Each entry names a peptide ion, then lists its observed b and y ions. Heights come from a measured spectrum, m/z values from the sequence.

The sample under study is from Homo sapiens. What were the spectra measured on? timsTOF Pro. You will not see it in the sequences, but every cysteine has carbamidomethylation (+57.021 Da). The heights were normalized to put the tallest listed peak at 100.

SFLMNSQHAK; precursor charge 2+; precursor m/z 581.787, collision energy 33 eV
x=348.19 y=21 b(3)
x=355.21 y=57 y(3)
x=570.30 y=96 y(5)
x=684.34 y=72 y(6)
x=815.38 y=100 y(7)
x=928.47 y=30 y(8)

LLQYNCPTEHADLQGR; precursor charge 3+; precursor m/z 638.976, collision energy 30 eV
x=473.28 y=37 y(4)
x=518.30 y=42 b(4)
x=562.28 y=49 y(10)^2+
x=588.31 y=34 y(5)
x=659.35 y=35 y(6)
x=699.31 y=100 y(12)^2+
x=780.85 y=64 y(13)^2+
x=796.41 y=25 y(7)
x=844.88 y=70 y(14)^2+
x=1026.50 y=28 y(9)
x=1123.55 y=46 y(10)

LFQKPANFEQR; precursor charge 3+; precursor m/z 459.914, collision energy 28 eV
x=303.18 y=28 y(2)
x=389.22 y=36 b(3)
x=432.22 y=49 y(3)
x=495.26 y=11 y(8)^2+
x=559.29 y=33 y(9)^2+
x=579.29 y=40 y(4)
x=632.83 y=45 y(10)^2+
x=693.33 y=40 y(5)
x=764.37 y=48 y(6)
x=861.42 y=100 y(7)
x=989.52 y=19 y(8)

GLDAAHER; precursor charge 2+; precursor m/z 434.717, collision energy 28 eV
x=286.14 y=57 b(3)
x=304.16 y=44 y(2)
x=357.18 y=85 b(4)
x=441.22 y=59 y(3)
x=512.26 y=100 y(4)
x=583.29 y=77 y(5)
x=698.32 y=72 y(6)

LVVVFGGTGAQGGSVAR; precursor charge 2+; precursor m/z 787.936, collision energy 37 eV
x=213.16 y=100 b(2)
x=312.23 y=65 b(3)
x=411.30 y=61 b(4)
x=432.26 y=38 y(4)
x=546.30 y=65 y(6)
x=558.36 y=55 b(5)
x=615.39 y=67 b(6)
x=674.36 y=80 y(7)
x=745.40 y=83 y(8)
x=802.42 y=69 y(9)
x=903.46 y=64 y(10)
x=960.49 y=60 y(11)
x=1017.51 y=96 y(12)
x=1164.58 y=9 y(13)
x=1263.64 y=70 y(14)

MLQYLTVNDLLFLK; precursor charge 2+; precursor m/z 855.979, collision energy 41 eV
x=373.19 y=93 b(3)
x=407.27 y=48 y(3)
x=520.35 y=100 y(4)
x=536.25 y=51 b(4)
x=633.43 y=75 y(5)
x=649.34 y=63 b(5)
x=748.46 y=32 y(6)
x=750.39 y=68 b(6)
x=849.45 y=50 b(7)
x=862.50 y=45 y(7)
x=961.57 y=90 y(8)
x=1062.62 y=40 y(9)
x=1078.52 y=61 b(9)
x=1175.70 y=56 y(10)
x=1338.77 y=61 y(11)

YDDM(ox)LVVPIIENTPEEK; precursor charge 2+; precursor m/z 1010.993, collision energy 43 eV
x=502.25 y=85 y(4)
x=717.34 y=38 y(6)
x=753.31 y=47 b(6)
x=852.38 y=49 b(7)
x=959.47 y=100 y(8)
x=1169.60 y=21 y(10)
x=1268.67 y=77 y(11)

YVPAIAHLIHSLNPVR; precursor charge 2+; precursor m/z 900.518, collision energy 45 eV
x=544.31 y=34 b(5)
x=615.35 y=66 b(6)
x=685.40 y=9 y(6)
x=822.46 y=74 y(7)
x=865.49 y=59 b(8)
x=935.54 y=80 y(8)
x=978.58 y=51 b(9)
x=1048.63 y=100 y(9)
x=1185.69 y=28 y(10)
x=1369.81 y=60 y(12)
x=1537.90 y=12 y(14)